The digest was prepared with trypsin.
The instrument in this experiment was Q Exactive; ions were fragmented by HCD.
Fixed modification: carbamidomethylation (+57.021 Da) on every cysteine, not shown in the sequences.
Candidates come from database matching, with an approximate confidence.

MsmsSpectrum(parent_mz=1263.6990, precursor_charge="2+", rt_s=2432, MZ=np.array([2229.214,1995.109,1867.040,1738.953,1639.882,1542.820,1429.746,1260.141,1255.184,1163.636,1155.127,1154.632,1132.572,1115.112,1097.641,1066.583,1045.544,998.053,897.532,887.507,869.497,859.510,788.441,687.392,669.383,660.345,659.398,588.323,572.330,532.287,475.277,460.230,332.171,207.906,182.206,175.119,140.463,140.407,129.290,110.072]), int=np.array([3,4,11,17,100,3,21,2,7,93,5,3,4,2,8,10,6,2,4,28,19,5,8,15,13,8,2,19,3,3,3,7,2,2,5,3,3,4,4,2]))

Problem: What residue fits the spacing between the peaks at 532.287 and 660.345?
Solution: Taking the difference yields 128.058, in agreement with glutamine (Q), residue mass 128.059.

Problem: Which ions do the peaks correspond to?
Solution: y1 (175.119) | y10 (1045.544) | y11 (1132.572) | y14 (1429.746) | y15 (1542.820) | y16 (1639.882) | y17 (1738.953) | y18 (1867.040) | y19 (1995.109) | y19^2 (998.053) | y20^2 (1066.583) | y21 (2229.214) | y21^2 (1115.112) | y22^2 (1163.636) | b5 (532.287) | b6 (660.345) | b7 (788.441) | b8 (887.507) | b10 (1097.641) | y22-H2O^2 (1154.632) | y22-NH3^2 (1155.127) | b8-H2O (869.497) | a8 (859.510) | prec-NH3^2 (1255.184) | internal-PPH (332.171) | internal-PPHQ (460.230) | internal-PPHQK (588.323) | internal-PPHQKV (687.392) | imm H (110.072)

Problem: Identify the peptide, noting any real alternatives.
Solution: SLPPHQKVPLPSLSPTMQAGTIAR
Match probability: 99%